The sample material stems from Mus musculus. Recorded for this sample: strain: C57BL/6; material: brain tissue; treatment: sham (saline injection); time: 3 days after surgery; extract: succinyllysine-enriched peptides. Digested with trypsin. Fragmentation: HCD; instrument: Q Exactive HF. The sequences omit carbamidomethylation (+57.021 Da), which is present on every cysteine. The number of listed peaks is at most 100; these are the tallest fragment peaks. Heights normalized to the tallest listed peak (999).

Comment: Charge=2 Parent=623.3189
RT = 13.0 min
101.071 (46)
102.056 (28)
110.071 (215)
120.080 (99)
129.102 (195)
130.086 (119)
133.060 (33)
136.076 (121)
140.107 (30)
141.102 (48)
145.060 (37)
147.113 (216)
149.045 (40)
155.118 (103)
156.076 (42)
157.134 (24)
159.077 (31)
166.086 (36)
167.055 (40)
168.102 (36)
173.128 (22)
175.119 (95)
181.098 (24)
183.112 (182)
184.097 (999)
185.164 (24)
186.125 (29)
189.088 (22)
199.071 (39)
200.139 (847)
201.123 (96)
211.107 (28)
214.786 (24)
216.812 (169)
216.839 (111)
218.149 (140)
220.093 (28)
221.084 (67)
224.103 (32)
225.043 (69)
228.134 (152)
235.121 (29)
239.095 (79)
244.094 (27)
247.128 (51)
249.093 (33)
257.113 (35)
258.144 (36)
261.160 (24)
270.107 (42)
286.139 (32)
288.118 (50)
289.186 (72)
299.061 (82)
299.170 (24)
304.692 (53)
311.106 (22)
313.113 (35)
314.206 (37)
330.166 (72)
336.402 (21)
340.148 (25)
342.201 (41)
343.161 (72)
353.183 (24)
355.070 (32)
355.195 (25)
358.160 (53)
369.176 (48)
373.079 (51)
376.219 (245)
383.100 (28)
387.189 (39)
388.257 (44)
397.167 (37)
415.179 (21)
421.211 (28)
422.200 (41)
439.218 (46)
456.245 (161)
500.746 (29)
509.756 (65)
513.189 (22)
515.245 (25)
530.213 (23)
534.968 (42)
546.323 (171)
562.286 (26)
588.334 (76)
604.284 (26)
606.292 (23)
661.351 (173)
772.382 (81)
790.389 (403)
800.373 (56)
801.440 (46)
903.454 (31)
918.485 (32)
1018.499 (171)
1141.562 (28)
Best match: NLK[+100.0160]EDGISAAK (almost certain)
PTMs: succinylation on K3; Theoretical neutral mass: 1244.6248 Da; Intensity explained: 43%; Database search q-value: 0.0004; Precursor neutral mass: 1244.623 Da; Order taken from the database: N1-L2, G6-I7
Fragment annotation: Imm-E 102.056, y1-H2O 129.102, y1-NH3 130.086, y1 147.113, a2 200.139, y2-NH3 201.123, b2-NH3 211.107, y2 218.149, b2 228.134, int GIS 258.144, int DGI 286.139, y3 289.186, y4 376.219, y8-NH3++ 387.189, int EDGI 415.179, b3-NH3 439.218, b3 456.245, y9-H2O++ 500.746, y9++ 509.756, y6 546.323, y7 661.351, y8-H2O 772.382, y8 790.389, y9 1018.499